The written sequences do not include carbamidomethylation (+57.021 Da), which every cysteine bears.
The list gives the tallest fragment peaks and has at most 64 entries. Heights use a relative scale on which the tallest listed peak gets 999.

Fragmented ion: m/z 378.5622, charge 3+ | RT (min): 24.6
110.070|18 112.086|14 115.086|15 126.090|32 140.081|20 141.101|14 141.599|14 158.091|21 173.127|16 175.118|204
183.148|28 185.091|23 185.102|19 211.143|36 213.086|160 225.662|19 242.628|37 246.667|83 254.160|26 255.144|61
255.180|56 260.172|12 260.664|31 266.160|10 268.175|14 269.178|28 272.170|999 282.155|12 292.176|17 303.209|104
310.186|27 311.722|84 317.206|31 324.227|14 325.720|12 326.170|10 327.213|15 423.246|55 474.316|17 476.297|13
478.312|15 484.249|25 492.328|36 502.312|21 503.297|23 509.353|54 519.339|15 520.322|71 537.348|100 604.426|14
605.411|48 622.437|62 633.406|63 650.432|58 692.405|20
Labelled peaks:
175.118: y1
272.170: y2
484.249: y4
242.628: y4++
327.213: b2
537.348: b4
269.178: b4++
650.432: b5
325.720: b5++
158.091: y1-NH3
254.160: y2-H2O
255.144: y2-NH3
692.405: y6-H2O
310.186: b2-NH3
519.339: b4-H2O
520.322: b4-NH3
260.172: b4-H2O++
260.664: b4-NH3++
633.406: b5-NH3
317.206: b5-NH3++
423.246: b7-NH3++
509.353: a4
622.437: a5
183.148: PL-CO internal
185.091: PD-CO internal
211.143: PL internal
213.086: PD internal
324.227: PLL internal
326.170: LPD internal
112.086: imm R-NH3
Peptide matches:
* [Acetyl]-KRPLLPDPR (75%)

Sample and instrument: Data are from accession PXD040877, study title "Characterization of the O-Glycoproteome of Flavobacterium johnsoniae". The sample under study is from Flavobacterium johnsoniae UW101. The sample: strain: UW101; material: soluble fraction; extract: SDS-PAGE gel bands, trypsin digest. Enzyme: trypsin. The spectra were recorded on Orbitrap Fusion Lumos.